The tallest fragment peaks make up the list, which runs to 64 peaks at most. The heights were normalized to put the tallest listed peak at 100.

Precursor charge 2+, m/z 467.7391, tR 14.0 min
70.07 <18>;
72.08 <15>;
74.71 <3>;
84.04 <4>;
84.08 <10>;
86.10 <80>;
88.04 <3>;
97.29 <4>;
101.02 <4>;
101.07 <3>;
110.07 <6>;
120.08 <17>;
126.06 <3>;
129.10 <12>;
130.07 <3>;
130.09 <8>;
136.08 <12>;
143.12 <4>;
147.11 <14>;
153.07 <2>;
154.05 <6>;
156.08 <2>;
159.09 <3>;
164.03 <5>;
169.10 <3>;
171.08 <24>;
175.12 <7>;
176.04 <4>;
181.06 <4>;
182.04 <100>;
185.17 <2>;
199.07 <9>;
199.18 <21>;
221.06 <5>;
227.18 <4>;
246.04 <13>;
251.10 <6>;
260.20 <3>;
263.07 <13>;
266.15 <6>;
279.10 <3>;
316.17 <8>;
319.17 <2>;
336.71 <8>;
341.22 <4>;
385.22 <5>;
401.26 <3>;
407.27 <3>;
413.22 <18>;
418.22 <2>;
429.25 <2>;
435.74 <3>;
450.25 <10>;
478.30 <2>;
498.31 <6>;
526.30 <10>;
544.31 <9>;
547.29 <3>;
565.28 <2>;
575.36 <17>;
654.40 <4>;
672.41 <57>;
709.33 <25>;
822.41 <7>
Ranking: {"DM(+15.99)PPAFIK": "near certain, 99%"}
Chemical formula: C43H67N9O12S
Calculated monoisotopic mass: 933.4630 Da
Matched intensity: 48%
Bonds covered: 6 of 7
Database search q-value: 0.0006
Species: Homo sapiens
Observed mass: 933.464 Da
Interpreted peaks: 147.11 [y1+], 260.20 [y2+], 407.27 [y3+], 478.30 [y4+], 575.36 [y5+], 672.41 [y6+], 336.71 [y6++], 263.07 [b2+], 129.10 [y1-H2O+], 130.09 [y1-NH3+], 199.07 [b2-CH4SO+], 88.04 [a1+], 435.74 [parent-CH4SO++], 266.15 [PPA internal], 316.17 [PAF internal], 413.22 [PPAF internal], 429.25 [PAFI internal], 526.30 [PPAFI internal], 70.07 [imm. P], 84.08 [imm. K-NH3], 86.10 [imm. L/I], 120.08 [imm. F]

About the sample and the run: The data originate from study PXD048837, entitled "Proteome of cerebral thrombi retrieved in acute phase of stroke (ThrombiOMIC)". Biological source: Homo sapiens. The sample: material: cerebral thrombus; clinical group: acute ischemic stroke with large vessel occlusion; treatment: mechanical thrombectomy; extract: gel portion 130-40 kDa, in-gel tryptic digest. Digested with trypsin. How were the spectra acquired? On Q Exactive, using HCD.